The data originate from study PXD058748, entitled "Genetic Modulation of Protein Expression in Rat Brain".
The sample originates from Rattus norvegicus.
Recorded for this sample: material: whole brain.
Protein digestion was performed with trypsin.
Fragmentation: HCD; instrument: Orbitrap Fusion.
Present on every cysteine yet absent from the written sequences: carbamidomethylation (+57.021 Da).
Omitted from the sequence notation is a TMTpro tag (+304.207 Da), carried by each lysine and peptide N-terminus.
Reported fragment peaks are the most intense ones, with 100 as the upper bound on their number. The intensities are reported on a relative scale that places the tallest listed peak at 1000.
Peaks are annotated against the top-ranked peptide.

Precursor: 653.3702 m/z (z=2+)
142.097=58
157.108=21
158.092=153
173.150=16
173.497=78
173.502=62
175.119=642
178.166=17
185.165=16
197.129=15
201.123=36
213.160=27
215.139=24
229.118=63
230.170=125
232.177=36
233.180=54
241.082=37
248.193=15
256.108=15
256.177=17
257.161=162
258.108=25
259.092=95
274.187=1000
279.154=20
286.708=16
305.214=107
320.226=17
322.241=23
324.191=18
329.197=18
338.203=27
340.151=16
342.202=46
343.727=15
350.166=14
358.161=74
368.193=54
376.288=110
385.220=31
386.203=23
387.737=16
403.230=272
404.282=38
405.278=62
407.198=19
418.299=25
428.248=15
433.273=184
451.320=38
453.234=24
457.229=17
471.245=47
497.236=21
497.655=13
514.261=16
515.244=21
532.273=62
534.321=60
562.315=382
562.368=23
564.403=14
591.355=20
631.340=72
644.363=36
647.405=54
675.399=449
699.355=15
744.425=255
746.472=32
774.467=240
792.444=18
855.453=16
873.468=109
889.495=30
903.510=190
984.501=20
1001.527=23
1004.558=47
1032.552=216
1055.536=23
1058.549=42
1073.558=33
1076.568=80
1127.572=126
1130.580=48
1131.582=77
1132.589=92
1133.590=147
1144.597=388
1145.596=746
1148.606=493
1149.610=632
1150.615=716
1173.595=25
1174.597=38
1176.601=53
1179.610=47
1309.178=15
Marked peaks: y1-H2O (157.108); y1-NH3 (158.092); y1 (175.119); internal LV-CO (185.165); internal VE-CO (201.123); internal LV (213.160); internal VE (229.118); internal EE-H2O (241.082); y2-H2O (256.177); y2-NH3 (257.161); internal EE (259.092); y2 (274.187); tag ion (305.214); internal ELV-H2O (324.191); internal VEE-H2O (340.151); internal ELV (342.202); internal VEE (358.161); y3-H2O (385.220); y3-NH3 (386.203); y3 (403.230); a1 (405.278); b1 (433.273); internal VEEV (457.229); internal ELVE (471.245); y4-H2O (514.261); y4-NH3 (515.244); y4 (532.273); a2 (534.321); b2 (562.315); y5 (631.340); parent-H2O++ (644.363); a3 (647.405); b3 (675.399); y6 (744.425); a4 (746.472); b4 (774.467); y7-H2O (855.453); y7 (873.468); b5 (903.510); a6 (1004.558); b6 (1032.552)
Ranking:
1) QELVEEVR	99%
Modified residues: only the fixed ones | Molecular formula: C50[13C]7H97N13[15N]2O19 | Explained intensity: 52% | Bond coverage: 7 of 7 | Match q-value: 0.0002 | Stretches of unproven order: none